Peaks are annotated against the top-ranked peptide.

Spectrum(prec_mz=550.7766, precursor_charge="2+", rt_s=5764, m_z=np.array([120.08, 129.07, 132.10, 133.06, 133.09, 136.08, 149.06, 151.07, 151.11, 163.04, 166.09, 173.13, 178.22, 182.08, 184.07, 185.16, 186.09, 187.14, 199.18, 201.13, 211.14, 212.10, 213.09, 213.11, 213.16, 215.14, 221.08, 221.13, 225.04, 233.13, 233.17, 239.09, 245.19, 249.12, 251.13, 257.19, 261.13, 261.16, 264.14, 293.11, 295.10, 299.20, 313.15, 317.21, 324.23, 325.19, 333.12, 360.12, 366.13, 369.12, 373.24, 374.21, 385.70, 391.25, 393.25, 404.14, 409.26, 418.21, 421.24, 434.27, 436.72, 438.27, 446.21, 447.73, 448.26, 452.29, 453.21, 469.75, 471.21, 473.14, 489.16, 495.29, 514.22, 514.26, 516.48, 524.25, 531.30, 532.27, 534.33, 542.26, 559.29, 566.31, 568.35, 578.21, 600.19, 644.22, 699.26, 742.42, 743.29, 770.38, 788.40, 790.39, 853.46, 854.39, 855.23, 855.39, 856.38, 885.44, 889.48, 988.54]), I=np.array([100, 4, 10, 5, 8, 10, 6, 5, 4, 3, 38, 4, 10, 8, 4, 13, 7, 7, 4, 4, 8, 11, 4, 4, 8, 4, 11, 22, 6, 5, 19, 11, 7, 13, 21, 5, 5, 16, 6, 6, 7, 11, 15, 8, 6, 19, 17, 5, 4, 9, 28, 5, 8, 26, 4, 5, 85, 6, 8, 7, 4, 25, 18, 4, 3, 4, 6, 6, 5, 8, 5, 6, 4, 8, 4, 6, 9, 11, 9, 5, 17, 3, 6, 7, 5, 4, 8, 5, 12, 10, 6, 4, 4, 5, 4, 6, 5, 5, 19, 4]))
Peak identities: 166.09 (y1); 313.15 (y2); 542.26 (y4); 186.09 (b2); 333.12 (b3); 446.21 (b4); 559.29 (b5); 788.40 (b7); 524.25 (y4-H2O); 495.29 (b5-CH4SO); 770.38 (b7-H2O); 418.21 (a4); 531.30 (a5); 374.21 (internal M[Oxidation]LL); 120.08 (imm. F)
Ranking:
  GQM[Oxidation]LLQTFF: very high
Chemical formula: C51H77N11O14S
Calculated mass: 1099.5372 Da
Bond coverage: 6 of 8
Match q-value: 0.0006
Protein's organism: Homo sapiens
Order not shown by the fragments: G1-Q2, Q6-T7

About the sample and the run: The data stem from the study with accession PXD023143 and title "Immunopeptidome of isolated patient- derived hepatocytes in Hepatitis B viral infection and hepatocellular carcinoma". organism=Homo sapiens. Recorded for this sample: extract: HLA-I bound peptides (immunoprecipitation). Keep in mind that nobody digested this sample with a protease before measuring it. These are HCD spectra acquired on Orbitrap Fusion Lumos.